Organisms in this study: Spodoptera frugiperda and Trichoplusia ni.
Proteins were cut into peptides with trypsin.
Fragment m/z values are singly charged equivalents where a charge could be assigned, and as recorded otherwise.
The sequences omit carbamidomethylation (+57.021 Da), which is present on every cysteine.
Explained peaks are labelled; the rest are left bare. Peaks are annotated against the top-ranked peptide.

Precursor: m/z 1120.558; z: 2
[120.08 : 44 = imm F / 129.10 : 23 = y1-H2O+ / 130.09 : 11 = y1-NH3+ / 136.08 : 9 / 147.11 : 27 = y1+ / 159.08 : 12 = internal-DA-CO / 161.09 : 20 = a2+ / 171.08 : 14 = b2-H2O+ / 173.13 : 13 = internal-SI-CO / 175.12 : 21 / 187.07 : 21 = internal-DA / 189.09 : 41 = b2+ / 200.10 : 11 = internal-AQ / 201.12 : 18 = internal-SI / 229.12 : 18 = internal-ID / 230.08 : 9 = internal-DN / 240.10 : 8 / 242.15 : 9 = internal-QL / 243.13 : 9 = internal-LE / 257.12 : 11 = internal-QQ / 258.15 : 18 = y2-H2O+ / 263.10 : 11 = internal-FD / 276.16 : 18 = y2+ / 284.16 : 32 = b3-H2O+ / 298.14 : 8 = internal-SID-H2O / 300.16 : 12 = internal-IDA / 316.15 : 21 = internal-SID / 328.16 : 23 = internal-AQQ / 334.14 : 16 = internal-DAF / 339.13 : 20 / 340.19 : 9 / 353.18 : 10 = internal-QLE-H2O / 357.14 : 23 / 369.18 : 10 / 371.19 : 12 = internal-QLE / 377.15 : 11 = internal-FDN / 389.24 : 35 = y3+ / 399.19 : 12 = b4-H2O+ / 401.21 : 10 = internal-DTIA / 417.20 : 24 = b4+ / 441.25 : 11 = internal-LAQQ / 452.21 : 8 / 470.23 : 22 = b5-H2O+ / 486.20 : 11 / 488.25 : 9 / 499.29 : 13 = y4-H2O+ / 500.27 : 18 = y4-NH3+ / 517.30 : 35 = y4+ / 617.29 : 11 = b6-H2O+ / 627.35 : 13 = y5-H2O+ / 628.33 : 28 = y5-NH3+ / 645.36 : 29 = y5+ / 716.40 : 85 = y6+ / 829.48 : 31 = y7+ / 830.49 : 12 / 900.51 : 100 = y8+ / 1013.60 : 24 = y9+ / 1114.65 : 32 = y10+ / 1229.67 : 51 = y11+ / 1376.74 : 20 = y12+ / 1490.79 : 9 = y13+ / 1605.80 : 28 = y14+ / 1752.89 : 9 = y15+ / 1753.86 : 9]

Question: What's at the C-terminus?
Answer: It is lysine (K).

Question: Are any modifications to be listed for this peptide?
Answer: No, there is none to report.

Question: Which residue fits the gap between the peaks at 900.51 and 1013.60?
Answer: The separation is 113.09, consistent with leucine or isoleucine (L/I) at residue mass 113.08.

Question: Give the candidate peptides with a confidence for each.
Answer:
#1 TSIDAFDNFDTIALAQQLEK - secure

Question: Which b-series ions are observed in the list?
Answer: b2 and b4.

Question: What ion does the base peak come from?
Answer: The ion observed at m/z 900.51 is y8+. It represents the last 8 residues (ALAQQLEK), charge 1+.